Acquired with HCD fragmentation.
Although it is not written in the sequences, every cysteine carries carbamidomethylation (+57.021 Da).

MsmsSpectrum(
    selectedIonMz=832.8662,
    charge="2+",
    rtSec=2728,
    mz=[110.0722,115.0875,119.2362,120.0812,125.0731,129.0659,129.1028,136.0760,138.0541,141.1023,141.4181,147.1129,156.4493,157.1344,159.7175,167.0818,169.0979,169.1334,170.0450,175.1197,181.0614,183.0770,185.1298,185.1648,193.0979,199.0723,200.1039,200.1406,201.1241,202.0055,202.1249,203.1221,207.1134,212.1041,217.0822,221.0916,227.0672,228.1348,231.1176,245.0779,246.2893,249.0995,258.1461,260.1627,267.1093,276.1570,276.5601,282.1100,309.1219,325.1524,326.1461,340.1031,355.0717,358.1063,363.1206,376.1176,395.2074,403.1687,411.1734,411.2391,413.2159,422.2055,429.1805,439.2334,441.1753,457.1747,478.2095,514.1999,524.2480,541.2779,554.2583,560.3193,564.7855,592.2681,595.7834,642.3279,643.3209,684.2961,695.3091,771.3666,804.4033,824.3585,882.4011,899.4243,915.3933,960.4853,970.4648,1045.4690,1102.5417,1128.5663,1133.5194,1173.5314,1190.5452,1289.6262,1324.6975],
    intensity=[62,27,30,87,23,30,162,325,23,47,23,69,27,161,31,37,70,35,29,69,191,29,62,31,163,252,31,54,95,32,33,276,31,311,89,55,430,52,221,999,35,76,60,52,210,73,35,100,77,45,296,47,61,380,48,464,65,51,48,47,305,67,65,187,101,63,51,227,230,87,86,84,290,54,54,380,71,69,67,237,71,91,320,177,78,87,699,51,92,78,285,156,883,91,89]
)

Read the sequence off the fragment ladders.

The precursor at m/z 832.8662, charge 2+, has a neutral mass of 1663.718 Da.

The y ladder begins at 19.018 (water plus a proton) and is read from the C-terminus:
y1 147.1129: +128.0951 = K
y2 276.1570: +129.0441 = E
y3 413.2159: +137.0589 = H
y4 541.2779: +128.0620 = Q
y5 642.3279: +101.0500 = T
y6 771.3666: +129.0387 = E
y7 899.4243: +128.0577 = Q
y8 970.4648: +71.0405 = A
y9 1133.5194: +163.0546 = Y
y10 1190.5452: +57.0258 = G
y11 1289.6262: +99.0810 = V
Gap between the last y ion and the whole peptide (MH+): 375.10 = a gap that this step does not resolve

b ladder as read from the N-terminus, with a proton (1.007) as the base:
b2 245.0779: +244.0706 = a gap, perhaps D + E, or M(+15.99) + P
b3 376.1176: +131.0397 = M

So far the sequence reads {244.0706}MVGYAQETQHEK, with masses in place of the unread parts.

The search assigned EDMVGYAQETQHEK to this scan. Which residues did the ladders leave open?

ED weighs 244.070, for the gap of 244.0706.
Calculated mass 1663.715 Da; observed 1663.718 Da.

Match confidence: secure
Identified fragments:
mz,ion
245.08,b2
1190.55,y10
970.46,y8
376.12,b3
227.07,b2-H2O
358.11,b3-H2O
642.33,y5
136.08,immonium Y
882.40,y7-NH3
413.22,y3
1133.52,y9
203.12,internal MV-CO
771.37,y6
524.25,y4-NH3
514.20,b5-H2O
231.12,internal MV
267.11,internal HE
899.42,y7
193.10,internal GY-CO
129.10,y1-H2O
1173.53,y10-NH3
1289.63,y11
824.36,prec-NH3(2+)
217.08,a2
541.28,y4
249.10,internal HE-H2O
276.16,y2
147.11,y1
395.21,y3-H2O
457.17,b4-H2O
110.07,immonium H
258.15,y2-H2O
221.09,internal GY
595.78,y10(2+)
403.17,internal DMVG
200.10,internal AQ